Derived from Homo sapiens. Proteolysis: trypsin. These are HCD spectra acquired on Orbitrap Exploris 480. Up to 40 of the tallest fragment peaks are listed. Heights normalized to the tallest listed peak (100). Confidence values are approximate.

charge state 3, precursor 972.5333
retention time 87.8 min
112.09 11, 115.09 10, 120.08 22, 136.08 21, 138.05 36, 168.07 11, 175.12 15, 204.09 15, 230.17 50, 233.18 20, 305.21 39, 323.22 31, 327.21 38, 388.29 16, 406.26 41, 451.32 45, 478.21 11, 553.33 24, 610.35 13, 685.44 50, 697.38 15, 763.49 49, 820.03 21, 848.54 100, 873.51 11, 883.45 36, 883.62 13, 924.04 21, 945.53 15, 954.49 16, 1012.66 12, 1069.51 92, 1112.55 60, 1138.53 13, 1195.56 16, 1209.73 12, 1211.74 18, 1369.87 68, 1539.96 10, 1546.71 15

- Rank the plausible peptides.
  - [TMTpro]-TFGSGEADC[Trioxidation]GLRPLFEK[TMTpro]K[TMTpro], probable, 90%

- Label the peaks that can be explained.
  {"112.09": "immonium R-NH3", "120.08": "immonium F", "305.21": "intact tag", "327.21": "int(GLR)", "406.26": "b1", "451.32": "y1", "478.21": "int(C[Trioxidation]GLR)", "553.33": "b2", "610.35": "b3", "685.44": "y6^2", "697.38": "b4", "763.49": "y7^2", "820.03": "y8^2", "848.54": "y9^2", "883.45": "b6", "883.62": "y2", "924.04": "y10^2", "954.49": "b7", "1012.66": "y3", "1069.51": "b8", "1369.87": "y6", "1546.71": "b12"}

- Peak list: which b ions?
  b1, b2, b3, b4, b6, b7, b8 and b12.

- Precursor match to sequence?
  Using the theoretical m/z of 972.5300, one obtains an error of +3.4 ppm.

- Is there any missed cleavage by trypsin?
  Missed cleavage count: 1; located after K17.